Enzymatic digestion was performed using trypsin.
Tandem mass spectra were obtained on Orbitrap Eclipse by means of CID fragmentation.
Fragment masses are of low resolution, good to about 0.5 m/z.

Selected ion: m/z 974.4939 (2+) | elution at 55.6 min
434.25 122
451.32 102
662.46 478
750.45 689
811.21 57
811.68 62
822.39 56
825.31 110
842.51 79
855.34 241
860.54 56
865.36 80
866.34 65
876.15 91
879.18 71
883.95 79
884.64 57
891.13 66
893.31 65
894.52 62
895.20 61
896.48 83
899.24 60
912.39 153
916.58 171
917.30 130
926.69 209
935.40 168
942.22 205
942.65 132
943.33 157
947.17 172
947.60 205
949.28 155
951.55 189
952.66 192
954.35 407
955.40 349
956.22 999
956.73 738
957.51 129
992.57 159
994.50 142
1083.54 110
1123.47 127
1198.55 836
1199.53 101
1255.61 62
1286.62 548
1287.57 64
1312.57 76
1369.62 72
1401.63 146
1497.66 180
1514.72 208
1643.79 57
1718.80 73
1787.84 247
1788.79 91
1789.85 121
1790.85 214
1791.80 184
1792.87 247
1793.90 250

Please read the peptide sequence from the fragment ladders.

Taking the precursor at m/z 974.4939 with its charge of 2+, we get a neutral mass of 1946.973 Da.

y fragments, read from the C-terminus, starting with one water and one proton (19.018):
y1 451.32: +432.30 = K(+304.21)
y ion 750.45: +299.13 = possibly L/I + W (order not shown)
y ion 865.36: +114.91 = D
y ion 994.50: +129.14 = E
y ion 1123.47: +128.97 = E
y ion 1286.62: +163.15 = Y
y ion 1401.63: +115.01 = D
y ion 1514.72: +113.09 = L/I
Spacing between the final y ion and MH+: 433.26 = E with the terminal +304.21

Series: b; read from: N-terminus; start: a proton (1.007):
b1 434.25: +433.24 = E with the terminal +304.21
b3 662.46: +228.21 = possibly D + L/I, or E + V, or M + P, or N + N (order not shown)
b4 825.31: +162.85 = Y
b5 954.35: +129.04 = E
b6 1083.54: +129.19 = E
b7 1198.55: +115.01 = D
b8 1255.61: +57.06 = G
b9 1312.57: +56.96 = G
b10 1369.62: +57.05 = G
b11 1497.66: +128.04 = Q
End of the b ladder to MH+ - H2O: 432.31 = K(+304.21)

The match is the peptide (tmtpro)-ELDYEEDGGGQK(tmtpro). Its calculated mass is 1946.972 Da. Telling L from I takes more than these masses.

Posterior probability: 99%
Annotated peaks: y1 (451.32); y5 (750.45); y6 (865.36); y7 (994.50); y8 (1123.47); y9 (1286.62); y10 (1401.63); y11 (1514.72); b1 (434.25); b3 (662.46); b4 (825.31); b5 (954.35); b6 (1083.54); b7 (1198.55); b8 (1255.61); b9 (1312.57); b10 (1369.62); b11 (1497.66); b7 iso1 (1199.53); y9 iso1 (1287.57)